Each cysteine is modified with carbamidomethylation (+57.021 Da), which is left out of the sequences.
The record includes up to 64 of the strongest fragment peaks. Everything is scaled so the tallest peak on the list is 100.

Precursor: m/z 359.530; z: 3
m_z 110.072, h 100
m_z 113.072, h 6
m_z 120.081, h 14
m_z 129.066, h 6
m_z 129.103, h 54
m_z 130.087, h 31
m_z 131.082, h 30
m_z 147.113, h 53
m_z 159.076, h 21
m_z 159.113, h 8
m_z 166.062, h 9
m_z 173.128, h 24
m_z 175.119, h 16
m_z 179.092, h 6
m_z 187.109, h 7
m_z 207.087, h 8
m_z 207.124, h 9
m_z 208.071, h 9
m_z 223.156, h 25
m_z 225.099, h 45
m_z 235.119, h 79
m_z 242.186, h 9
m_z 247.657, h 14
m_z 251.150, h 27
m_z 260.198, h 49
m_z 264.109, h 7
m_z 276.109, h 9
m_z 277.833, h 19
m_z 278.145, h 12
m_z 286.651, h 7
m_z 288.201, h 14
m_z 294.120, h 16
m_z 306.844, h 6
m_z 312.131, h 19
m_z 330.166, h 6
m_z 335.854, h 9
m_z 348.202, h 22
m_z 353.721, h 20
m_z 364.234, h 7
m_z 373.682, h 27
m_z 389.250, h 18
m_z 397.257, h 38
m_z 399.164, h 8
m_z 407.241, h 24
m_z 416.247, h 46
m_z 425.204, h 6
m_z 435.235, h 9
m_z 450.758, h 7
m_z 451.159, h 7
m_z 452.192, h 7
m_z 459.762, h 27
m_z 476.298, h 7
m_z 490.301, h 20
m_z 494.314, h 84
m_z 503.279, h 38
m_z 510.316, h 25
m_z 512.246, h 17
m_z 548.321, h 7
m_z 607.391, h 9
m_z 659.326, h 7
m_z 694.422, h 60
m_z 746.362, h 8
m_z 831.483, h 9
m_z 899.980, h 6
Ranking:
1. ASSHSLPHIK, probable
PTMs: none | Elemental formula: C47H77N15O14 | Monoisotopic mass: 1075.5774 Da | Cleavages seen: 9 of 9 | Protein match: SHC-transforming protein 4 (SHC4, Q6S5L8) | Protein positions: 509-518 | Observed mass: 1075.568 Da | Residues whose order the peaks leave open: none
Peak assignments:
110.07  H immonium
129.10  y(1)-H2O
130.09  y(1)-NH3
131.08  a(2)
147.11  y(1)
159.08  b(2)
207.09  int(SH-H2O)
207.12  int(PH-CO)
223.16  int(HI-CO)
225.10  int(SH)
235.12  int(PH)
242.19  y(2)-H2O
247.66  y(4)++
251.15  int(HI)
260.20  y(2)
277.83  y(7)+++
294.12  int(SSH-H2O)
306.84  y(8)+++
312.13  int(SSH)
335.85  y(9)+++
348.20  int(LPH)
397.26  y(3)
399.16  int(SSHS)
407.24  y(7)-H2O++
416.25  y(7)++
435.24  int(HSLP)
450.76  y(8)-H2O++
452.19  b(5)-H2O
459.76  y(8)++
476.30  y(4)-H2O
494.31  y(4)
503.28  y(9)++
607.39  y(5)
694.42  y(6)
831.48  y(7)

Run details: Species sampled: Homo sapiens. Frag. method: HCD.